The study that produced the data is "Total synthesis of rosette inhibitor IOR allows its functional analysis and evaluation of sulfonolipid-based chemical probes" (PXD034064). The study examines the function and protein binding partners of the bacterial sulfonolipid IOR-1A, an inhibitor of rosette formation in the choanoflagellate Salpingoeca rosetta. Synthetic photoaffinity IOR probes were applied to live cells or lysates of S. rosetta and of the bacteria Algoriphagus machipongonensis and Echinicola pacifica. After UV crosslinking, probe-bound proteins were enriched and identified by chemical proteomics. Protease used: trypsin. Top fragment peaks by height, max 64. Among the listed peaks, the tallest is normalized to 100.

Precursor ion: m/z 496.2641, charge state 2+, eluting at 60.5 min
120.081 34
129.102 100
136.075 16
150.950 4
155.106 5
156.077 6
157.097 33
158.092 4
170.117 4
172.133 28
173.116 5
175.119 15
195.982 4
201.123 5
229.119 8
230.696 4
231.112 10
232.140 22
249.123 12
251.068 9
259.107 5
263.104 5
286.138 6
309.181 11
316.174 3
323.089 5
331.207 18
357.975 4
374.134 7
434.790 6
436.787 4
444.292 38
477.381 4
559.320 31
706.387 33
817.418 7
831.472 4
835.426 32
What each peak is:
| m/z | ion |
|---|---|
| 175.12 | y1 |
| 232.14 | y2 |
| 331.21 | y3 |
| 444.29 | y4 |
| 559.32 | y5 |
| 706.39 | y6 |
| 835.43 | y7 |
| 157.10 | b2 |
| 286.14 | b3 |
| 817.42 | b8 |
| 158.09 | y1-NH3 |
| 129.10 | a2 |
| 201.12 | VE-CO internal |
| 229.12 | VE internal |
| 263.10 | FD internal |
| 120.08 | immonium F |
Proposed sequence: GVEFDLVGR
Estimated probability: 0.99
Could also be: none in contention
Mods: none
Theoretical neutral mass: 990.5134 Da
Mass error: +0.2 ppm
Intensity explained: 71%
Backbone bonds with an ion: 7 of 8
Protein's organism: Echinicola pacifica
Observed mass: 990.514 Da